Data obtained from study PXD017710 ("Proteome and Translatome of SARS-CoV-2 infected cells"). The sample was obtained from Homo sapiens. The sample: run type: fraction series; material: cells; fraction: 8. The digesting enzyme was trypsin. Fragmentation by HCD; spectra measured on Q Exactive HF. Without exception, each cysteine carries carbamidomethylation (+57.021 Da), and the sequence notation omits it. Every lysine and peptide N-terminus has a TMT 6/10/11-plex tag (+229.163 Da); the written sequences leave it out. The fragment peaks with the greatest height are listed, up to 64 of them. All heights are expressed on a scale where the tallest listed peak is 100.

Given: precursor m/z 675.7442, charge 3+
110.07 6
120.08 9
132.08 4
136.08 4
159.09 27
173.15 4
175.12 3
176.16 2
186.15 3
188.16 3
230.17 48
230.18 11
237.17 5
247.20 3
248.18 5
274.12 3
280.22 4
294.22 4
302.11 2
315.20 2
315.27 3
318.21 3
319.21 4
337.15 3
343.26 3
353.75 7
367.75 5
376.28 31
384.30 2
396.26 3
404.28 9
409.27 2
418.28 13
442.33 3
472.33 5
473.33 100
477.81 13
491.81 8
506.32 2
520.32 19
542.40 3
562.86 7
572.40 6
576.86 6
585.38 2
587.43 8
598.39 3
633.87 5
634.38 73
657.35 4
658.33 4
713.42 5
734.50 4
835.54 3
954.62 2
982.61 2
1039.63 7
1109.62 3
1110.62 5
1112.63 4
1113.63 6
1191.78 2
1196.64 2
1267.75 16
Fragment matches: {"376.28": "y1", "473.33": "y2", "237.17": "y2++", "572.40": "y3", "587.43": "b1", "294.22": "b1++", "734.50": "b2", "367.75": "b2++", "835.54": "b3", "418.28": "b3++", "982.61": "b4", "491.81": "b4++", "1039.63": "b5", "520.32": "b5++", "576.86": "b6++", "1267.75": "b7", "634.38": "b7++", "409.27": "b3-H2O++", "954.62": "a4", "274.12": "internal DW-CO", "302.11": "internal DW", "120.08": "imm F", "159.09": "imm W", "230.17": "cleaved tag"}
Candidate sequences:
* KFTFGLDWVPK	near certain
Mods: only the fixed ones
Explained intensity: 70%
Bond coverage: 10 of 10
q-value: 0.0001
Order taken from the database: none